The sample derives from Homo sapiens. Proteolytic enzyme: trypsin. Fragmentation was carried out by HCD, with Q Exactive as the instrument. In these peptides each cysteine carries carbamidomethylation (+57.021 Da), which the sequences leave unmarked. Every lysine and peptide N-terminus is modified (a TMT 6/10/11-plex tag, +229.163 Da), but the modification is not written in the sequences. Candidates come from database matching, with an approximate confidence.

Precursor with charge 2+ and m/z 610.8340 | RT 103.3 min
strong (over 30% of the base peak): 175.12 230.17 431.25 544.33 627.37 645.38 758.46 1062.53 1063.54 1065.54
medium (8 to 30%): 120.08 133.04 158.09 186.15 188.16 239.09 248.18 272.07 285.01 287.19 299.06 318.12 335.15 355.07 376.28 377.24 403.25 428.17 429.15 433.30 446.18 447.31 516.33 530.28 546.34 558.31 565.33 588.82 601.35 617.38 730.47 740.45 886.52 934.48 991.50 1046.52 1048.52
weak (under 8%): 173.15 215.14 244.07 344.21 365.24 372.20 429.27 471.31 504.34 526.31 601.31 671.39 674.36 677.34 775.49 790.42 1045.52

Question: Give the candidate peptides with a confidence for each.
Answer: GGSLTLQCR (confidence 99%)

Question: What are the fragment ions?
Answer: imm(C(cam)) 133.04; y1-NH3 158.09; y1 175.12; whole tag 230.17; b1 287.19; y2-NH3 318.12; y2 335.15; b2 344.21; a3 403.25; b3 431.25; y3-NH3 446.18; a4 516.33; b4-H2O 526.31; b4 544.33; a5 617.38; b5-H2O 627.37; b5 645.38; y5 677.34; a6 730.47; b6-H2O 740.45; b6 758.46; y6 790.42; b7 886.52; y8 934.48

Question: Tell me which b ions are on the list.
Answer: b1, b2, b3, b4, b5, b6 and b7.

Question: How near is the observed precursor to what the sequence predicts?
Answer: We calculate m/z 610.8346, so the error is -0.9 ppm.

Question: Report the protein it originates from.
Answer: Leukocyte immunoglobulin-like receptor subfamily B member 5 (LILRB5, O75023), residues 237 to 245.